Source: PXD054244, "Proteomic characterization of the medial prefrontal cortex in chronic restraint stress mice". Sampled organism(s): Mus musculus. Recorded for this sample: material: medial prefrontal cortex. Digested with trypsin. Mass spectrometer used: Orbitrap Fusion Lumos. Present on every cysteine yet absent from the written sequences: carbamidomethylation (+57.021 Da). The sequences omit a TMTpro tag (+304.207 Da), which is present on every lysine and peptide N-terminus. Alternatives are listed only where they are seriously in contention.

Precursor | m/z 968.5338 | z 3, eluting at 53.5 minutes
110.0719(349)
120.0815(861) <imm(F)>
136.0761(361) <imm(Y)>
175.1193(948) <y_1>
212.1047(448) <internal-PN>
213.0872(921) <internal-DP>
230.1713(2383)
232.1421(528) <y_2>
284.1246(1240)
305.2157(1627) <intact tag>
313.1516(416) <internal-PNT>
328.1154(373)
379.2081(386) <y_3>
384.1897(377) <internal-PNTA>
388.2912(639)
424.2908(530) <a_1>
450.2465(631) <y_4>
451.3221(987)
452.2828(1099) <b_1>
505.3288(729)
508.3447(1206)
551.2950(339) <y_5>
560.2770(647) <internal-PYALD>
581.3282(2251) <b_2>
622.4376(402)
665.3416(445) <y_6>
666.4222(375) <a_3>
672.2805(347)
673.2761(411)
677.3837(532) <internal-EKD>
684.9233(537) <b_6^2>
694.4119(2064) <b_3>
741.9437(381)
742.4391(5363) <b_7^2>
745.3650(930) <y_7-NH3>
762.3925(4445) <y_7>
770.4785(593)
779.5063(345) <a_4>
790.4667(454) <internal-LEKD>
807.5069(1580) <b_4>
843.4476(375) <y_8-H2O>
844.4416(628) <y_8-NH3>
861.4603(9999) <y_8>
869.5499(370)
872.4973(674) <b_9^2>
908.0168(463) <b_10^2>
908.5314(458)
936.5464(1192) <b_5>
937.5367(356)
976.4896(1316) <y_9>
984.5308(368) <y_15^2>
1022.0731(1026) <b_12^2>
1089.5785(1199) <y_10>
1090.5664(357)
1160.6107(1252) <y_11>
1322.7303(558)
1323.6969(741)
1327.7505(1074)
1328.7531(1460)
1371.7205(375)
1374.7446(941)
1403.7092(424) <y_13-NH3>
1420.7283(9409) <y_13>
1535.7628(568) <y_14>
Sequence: FELLEKDPYALDVPNTAFGR
Reliability: almost certain, 99%
Mods: only the fixed ones | Elemental formula: C122[13C]14H209N27[15N]4O38 | Calculated monoisotopic mass: 2902.5726 Da | Mass error: +2.4 ppm | Share of listed intensity explained: 78% | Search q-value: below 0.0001 | Protein match: Melanoma inhibitory activity protein 2 (Mia2, Q91ZV0) | Protein's organism: Mus musculus | Neutral mass: 2902.580 Da